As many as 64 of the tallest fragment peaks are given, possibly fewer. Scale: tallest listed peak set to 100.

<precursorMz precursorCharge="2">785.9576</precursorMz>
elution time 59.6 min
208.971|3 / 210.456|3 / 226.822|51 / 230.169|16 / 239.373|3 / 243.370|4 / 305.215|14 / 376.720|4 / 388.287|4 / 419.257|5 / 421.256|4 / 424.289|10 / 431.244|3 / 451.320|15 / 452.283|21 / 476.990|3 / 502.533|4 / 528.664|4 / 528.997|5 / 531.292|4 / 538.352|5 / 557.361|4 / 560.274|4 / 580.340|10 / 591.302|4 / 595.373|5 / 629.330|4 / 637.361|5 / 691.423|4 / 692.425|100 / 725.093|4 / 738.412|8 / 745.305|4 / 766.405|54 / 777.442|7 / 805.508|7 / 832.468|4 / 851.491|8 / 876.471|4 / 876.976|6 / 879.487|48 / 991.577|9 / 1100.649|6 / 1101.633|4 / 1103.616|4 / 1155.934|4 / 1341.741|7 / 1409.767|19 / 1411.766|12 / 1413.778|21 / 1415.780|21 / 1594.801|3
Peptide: (+304.21)-FQGEIPGSK(+304.21) [0.99]
Modified residues: a TMTpro tag on the N-terminus and a TMTpro tag on K9; Chemical formula: C59[13C]14H117N13[15N]4O20; Calculated mass: 1569.9012 Da; Precursor mass error: -0.3 ppm; Backbone bonds with an ion: 8 of 8; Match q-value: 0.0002; Protein: 3-phosphoshikimate 1-carboxyvinyltransferase (aroA, Q6MHP5); Species: Bdellovibrio bacteriovorus; Precursor neutral mass: 1569.901 Da
Annotated peaks: y4 692.425, b4 766.405, b5 879.487, b1 452.283, y1 451.320, whole tag 305.215, b2 580.340, a1 424.289, y7 991.577, a5 851.491, a4 738.412, y5 805.508, p-17^2 777.442, y3 595.373, y2 538.352, b3 637.361

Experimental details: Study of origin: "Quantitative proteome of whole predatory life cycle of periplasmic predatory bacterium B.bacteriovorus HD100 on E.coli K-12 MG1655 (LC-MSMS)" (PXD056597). The sample was prepared from Bdellovibrio bacteriovorus HD100. Proteolysis: trypsin. Instrument: Orbitrap Fusion Lumos.